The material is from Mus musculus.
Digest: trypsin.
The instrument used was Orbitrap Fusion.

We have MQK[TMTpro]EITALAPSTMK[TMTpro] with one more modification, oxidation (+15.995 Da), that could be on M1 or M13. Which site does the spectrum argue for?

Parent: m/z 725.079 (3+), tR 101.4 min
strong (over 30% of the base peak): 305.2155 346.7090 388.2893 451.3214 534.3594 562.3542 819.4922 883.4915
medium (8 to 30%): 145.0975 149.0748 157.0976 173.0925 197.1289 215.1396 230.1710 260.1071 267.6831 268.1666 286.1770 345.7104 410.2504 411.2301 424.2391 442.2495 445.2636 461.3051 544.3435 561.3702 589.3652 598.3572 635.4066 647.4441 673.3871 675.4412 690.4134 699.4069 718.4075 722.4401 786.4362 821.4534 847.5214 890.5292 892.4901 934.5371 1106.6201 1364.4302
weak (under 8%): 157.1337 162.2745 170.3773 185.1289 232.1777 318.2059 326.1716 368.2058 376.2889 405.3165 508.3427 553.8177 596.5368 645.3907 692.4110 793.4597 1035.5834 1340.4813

Site assignment: M13 (MQK[TMTpro]EITALAPSTM[Oxidation]K[TMTpro]). The fragment evidence, b3²⁺ at 346.7090, b4 at 821.4534 and y5 at 883.4915, agrees with M13 but not with M1.

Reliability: 99%
Assigned peaks:
- 260.11: b2
- 268.17: int(ITA-H2O)
- 286.18: int(ITA)
- 305.22: tag ion
- 346.71: b3²⁺
- 410.25: y5-CH4SO²⁺
- 411.23: b4²⁺
- 442.25: y5²⁺
- 451.32: y1
- 534.36: y2-CH4SO
- 553.82: b7²⁺
- 598.36: y2
- 635.41: y3-CH4SO
- 675.44: int(K[TMTpro]EI)
- 690.41: int(QK[TMTpro]E)
- 692.41: b3
- 699.41: y3
- 722.44: y4-CH4SO
- 786.44: y4
- 793.46: a4
- 819.49: y5-CH4SO
- 821.45: b4
- 883.49: y5
- 890.53: y6-CH4SO
- 934.54: b5
- 1035.58: b6
- 1106.62: b7